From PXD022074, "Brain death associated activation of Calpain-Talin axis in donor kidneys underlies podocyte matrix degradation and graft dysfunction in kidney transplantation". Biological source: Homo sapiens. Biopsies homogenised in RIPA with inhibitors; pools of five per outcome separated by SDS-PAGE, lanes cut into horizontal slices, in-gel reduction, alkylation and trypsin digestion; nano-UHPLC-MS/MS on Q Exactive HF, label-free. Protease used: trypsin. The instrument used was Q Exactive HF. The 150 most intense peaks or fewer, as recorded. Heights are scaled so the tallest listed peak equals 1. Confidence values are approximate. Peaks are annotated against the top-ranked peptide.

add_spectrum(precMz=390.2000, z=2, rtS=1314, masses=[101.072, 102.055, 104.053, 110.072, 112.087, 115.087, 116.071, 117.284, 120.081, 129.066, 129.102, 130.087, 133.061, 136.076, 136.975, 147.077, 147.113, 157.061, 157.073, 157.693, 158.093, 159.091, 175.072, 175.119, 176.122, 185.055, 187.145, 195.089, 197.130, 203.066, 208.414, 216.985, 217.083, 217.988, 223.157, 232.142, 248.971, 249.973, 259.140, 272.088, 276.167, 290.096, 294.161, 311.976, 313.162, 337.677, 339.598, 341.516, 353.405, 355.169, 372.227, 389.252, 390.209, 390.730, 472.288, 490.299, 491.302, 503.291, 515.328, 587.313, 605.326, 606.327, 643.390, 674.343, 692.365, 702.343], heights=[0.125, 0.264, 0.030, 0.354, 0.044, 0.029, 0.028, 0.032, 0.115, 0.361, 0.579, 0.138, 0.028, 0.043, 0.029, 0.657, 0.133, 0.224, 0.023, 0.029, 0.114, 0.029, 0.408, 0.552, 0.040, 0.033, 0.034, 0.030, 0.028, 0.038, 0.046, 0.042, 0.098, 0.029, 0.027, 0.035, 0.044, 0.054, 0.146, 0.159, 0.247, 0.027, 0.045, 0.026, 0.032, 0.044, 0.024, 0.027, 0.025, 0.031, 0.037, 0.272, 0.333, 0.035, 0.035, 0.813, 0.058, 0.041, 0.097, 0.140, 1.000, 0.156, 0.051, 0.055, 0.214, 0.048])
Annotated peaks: 112.087 immonium R-NH3 | 147.077 a2 | 157.061 b2-H2O | 158.093 y1-NH3 | 175.072 b2 | 175.119 y1 | 176.122 y1 isotope | 185.055 internal SD-H2O | 203.066 internal SD | 217.083 internal DT | 259.140 y2-NH3 | 272.088 b3-H2O | 276.167 y2 | 290.096 b3 | 294.161 y5-H2O^2 | 337.677 y6-H2O^2 | 372.227 y3-NH3 | 472.288 y4-H2O | 490.299 y4 | 491.302 y4 isotope | 587.313 y5-H2O | 605.326 y5 | 606.327 y5 isotope | 674.343 y6-H2O | 692.365 y6
Peptide matches:
- SSDTLTR (99%)
Mass error: +4.3 ppm; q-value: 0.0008; Order taken from the database: T4-L5